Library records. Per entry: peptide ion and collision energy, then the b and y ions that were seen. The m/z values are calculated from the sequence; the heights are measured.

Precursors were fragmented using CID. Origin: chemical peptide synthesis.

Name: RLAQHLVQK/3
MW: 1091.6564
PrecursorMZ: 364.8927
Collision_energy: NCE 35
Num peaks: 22
147.113 13 y1
171.118 1 b3^2
235.148 1 b4^2
244.166 4 y4^2
270.192 2 b2
275.171 5 y2
303.677 100 b5^2
312.695 23 y5^2
341.230 15 b3
360.219 2 b6^2
374.240 30 y3
409.753 36 b7^2
412.243 1 y7^2
469.288 56 b4
473.783 62 b8^2
487.324 45 y4
606.347 32 b5
624.383 8 y5
719.431 4 b6
752.441 1 y6
818.500 5 b7
823.478 1 y7

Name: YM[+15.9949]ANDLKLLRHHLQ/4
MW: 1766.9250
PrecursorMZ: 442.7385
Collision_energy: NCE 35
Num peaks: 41
147.076 6 y1
199.113 1 y3^2
230.798 2 y5^3
260.160 4 y2
268.493 1 y6^3
306.187 1 y7^3
311.106 7 b2
345.693 1 y5^2
348.886 1 y8^3
382.143 2 b3
386.580 100 y9^3
397.219 2 y3
402.235 1 y6^2
412.225 1 b10^3
424.923 3 y10^3
457.912 2 b11^3
458.777 8 y7^2
462.937 1 y11^3
483.242 2 b8^2
486.616 60 y12^3
496.186 1 b4
503.598 15 b12^3
522.825 10 y8^2
534.278 1 y4
541.293 29 b13^3
579.367 1 y9^2
611.213 21 b5
636.880 2 y10^2
686.364 2 b11^2
690.379 1 y5
693.902 2 y11^2
724.297 1 b6
729.420 2 y12^2
754.893 4 b12^2
802.938 1 y13^2
803.464 1 y6
852.392 1 b7
916.548 1 y7
965.476 1 b8
1078.560 1 b9
1234.661 1 b10

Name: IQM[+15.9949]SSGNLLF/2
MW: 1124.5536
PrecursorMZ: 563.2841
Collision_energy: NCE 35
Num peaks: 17
166.086 26 y1
242.150 17 b2
279.170 32 y2
389.185 20 b3
392.254 7 y3
476.217 14 b4
506.297 17 y4
563.249 1 b5
563.319 1 y5
620.271 5 b6
650.351 10 y6
734.314 14 b7
737.383 14 y7
847.398 100 b8
884.418 15 y8
960.482 96 b9
1012.477 1 y9

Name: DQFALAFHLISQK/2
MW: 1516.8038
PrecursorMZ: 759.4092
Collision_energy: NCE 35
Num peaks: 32
244.093 17 b2
275.171 2 y2
362.203 37 y3
363.219 5 y6^2
391.161 25 b3
436.753 1 y7^2
462.198 21 b4
472.272 4 y8^2
475.287 18 y4
522.269 1 b9^2
528.814 5 y9^2
564.332 7 y10^2
575.282 13 b5
578.811 1 b10^2
588.372 22 y5
622.327 1 b11^2
637.866 54 y11^2
646.320 14 b6
686.356 6 b12^2
701.896 36 y12^2
725.430 48 y6
793.388 8 b7
872.499 74 y7
930.447 16 b8
943.536 100 y8
1043.531 26 b9
1056.620 56 y9
1127.657 39 y10
1156.615 57 b10
1243.647 6 b11
1274.726 20 y11
1371.706 6 b12

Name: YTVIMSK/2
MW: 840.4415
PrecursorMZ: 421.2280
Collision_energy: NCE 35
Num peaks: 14
147.113 1 y1
234.145 4 y2
239.638 1 y4^2
265.118 40 b2
289.173 2 y5^2
339.696 1 y6^2
364.187 5 b3
365.185 9 y3
477.271 3 b4
478.269 21 y4
577.338 100 y5
608.311 1 b5
678.385 13 y6
695.343 1 b6

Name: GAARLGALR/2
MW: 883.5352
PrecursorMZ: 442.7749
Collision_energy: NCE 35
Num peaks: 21
129.066 3 b2
175.119 52 y1
200.103 5 b3
235.148 1 b5^2
265.176 1 y5^2
288.203 8 y2
299.177 2 b7^2
343.227 8 y6^2
355.719 2 b8^2
356.204 23 b4
359.240 6 y3
378.746 5 y7^2
414.264 24 y8^2
416.262 71 y4
469.288 6 b5
526.310 7 b6
529.346 72 y5
597.347 39 b7
685.447 1 y6
710.431 100 b8
756.484 1 y7

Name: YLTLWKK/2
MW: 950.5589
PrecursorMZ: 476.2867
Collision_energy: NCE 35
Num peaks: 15
147.113 2 y1
275.208 2 y2
277.155 20 b2
287.689 1 y4^2
338.213 4 y5^2
378.202 8 b3
394.755 4 y6^2
403.234 1 b6^2
461.287 10 y3
491.286 1 b4
574.371 12 y4
675.419 100 y5
677.366 5 b5
788.503 7 y6
805.461 2 b6

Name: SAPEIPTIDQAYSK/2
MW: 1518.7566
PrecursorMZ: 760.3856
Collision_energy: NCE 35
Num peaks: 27
234.145 1 y2
256.129 1 b3
385.172 3 b4
397.208 1 y3
463.235 1 y8^2
468.245 1 y4
498.256 15 b5
511.761 1 y9^2
568.303 1 y10^2
595.309 1 b6
596.304 1 y5
681.351 100 y12^2
696.356 1 b7
711.331 3 y6
716.870 1 y13^2
809.440 2 b8
824.415 1 y7
924.467 1 b9
925.463 1 y8
1022.515 52 y9
1052.526 1 b10
1123.563 1 b11
1135.599 3 y10
1264.642 1 y11
1286.626 1 b12
1361.695 1 y12
1373.658 1 b13

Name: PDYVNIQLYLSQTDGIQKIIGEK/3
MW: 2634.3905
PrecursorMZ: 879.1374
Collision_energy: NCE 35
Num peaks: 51
276.155 1 y2
280.176 1 y5^2
333.177 3 y3
344.224 1 y6^2
376.150 10 b3
408.253 1 y7^2
446.261 4 y4
475.219 7 b4
493.306 9 y9^2
550.819 2 y10^2
559.345 3 y5
589.262 5 b5
601.343 2 y11^2
665.372 3 y12^2
687.440 4 y6
702.346 12 b6
708.888 11 y13^2
765.430 12 y14^2
815.499 12 y7
830.404 5 b7
846.962 24 y15^2
903.504 16 y16^2
928.583 2 y8
943.488 9 b8
967.533 62 y17^2
985.604 12 y9
1024.075 32 y18^2
1081.097 100 y19^2
1095.576 3 b19^2
1100.631 5 y10
1106.552 4 b9
1130.631 40 y20^2
1152.118 1 b20^2
1180.628 1 b21^2
1201.679 6 y11
1212.163 49 y21^2
1219.636 2 b10
1245.150 2 b22^2
1269.676 22 y22^2
1306.668 1 b11
1329.737 2 y12
1416.769 4 y13
1434.726 1 b12
1529.853 1 y14
1535.774 1 b13
1650.801 2 b14
1692.917 1 y15
1707.822 1 b15
1806.001 1 y16
1820.906 1 b16
1934.059 1 y17

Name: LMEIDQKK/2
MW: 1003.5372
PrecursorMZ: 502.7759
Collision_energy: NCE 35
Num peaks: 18
147.113 1 y1
245.132 19 b2
259.650 1 y4^2
275.208 2 y2
316.192 1 y5^2
374.174 16 b3
380.714 16 y6^2
403.266 16 y3
429.723 1 b7^2
446.234 39 y7^2
487.258 3 b4
518.293 18 y4
602.285 10 b5
631.377 32 y5
730.344 3 b6
760.420 100 y6
858.439 5 b7
891.460 9 y7

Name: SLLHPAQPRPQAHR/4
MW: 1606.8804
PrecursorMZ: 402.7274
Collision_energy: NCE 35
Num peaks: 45
128.410 1 y3^3
156.593 1 y2^2
171.096 1 y4^3
175.119 2 y1
192.111 1 y3^2
201.123 11 b2
203.447 1 y5^3
226.137 1 b4^2
255.481 1 y6^3
256.140 1 y4^2
304.667 1 y5^2
310.182 1 b6^2
312.178 1 y2
314.207 1 b3
330.518 1 y8^3
334.194 1 b9^3
354.197 1 y9^3
366.545 1 b10^3
374.211 6 b7^2
383.215 4 y3
386.548 9 y10^3
409.232 1 b11^3
422.737 7 b8^2
431.244 17 y7^2
432.234 10 y11^3
451.266 2 b4
469.929 100 y12^3
478.597 2 b13^3
495.273 4 y8^2
507.623 7 y13^3
511.274 8 y4
530.792 2 y9^2
548.319 1 b5
549.314 1 b10^2
579.318 43 y10^2
608.326 1 y5
613.344 1 b11^2
619.356 1 b6
704.389 1 y12^2
717.392 1 b13^2
747.415 1 b7
764.427 1 y6
844.468 1 b8
861.480 1 y7
1097.621 1 b10

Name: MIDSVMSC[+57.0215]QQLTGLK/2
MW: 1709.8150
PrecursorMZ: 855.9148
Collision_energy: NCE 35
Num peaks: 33
245.132 1 b2
260.197 1 y2
317.218 9 y3
360.159 5 b3
394.237 1 y7^2
418.266 14 y4
447.191 4 b4
474.253 1 y8^2
517.769 1 y9^2
531.350 11 y5
546.259 14 b5
583.289 15 y10^2
659.409 20 y6
676.339 2 y12^2
677.300 13 b6
733.853 6 y13^2
764.332 6 b7
787.467 13 y7
790.395 2 y14^2
924.362 3 b8
947.498 26 y8
1034.530 82 y9
1052.421 5 b9
1165.570 100 y10
1180.479 7 b10
1264.639 8 y11
1293.564 13 b11
1351.671 7 y12
1394.611 11 b12
1451.633 2 b13
1466.698 8 y13
1564.717 15 b14
1579.782 1 y14

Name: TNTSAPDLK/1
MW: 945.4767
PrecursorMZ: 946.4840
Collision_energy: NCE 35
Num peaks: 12
317.146 3 b3
375.224 2 y3
404.178 2 b4
472.277 100 y4
475.215 13 b5
543.314 16 y5
572.267 1 b6
630.346 14 y6
687.294 11 b7
731.393 15 y7
800.378 6 b8
845.436 3 y8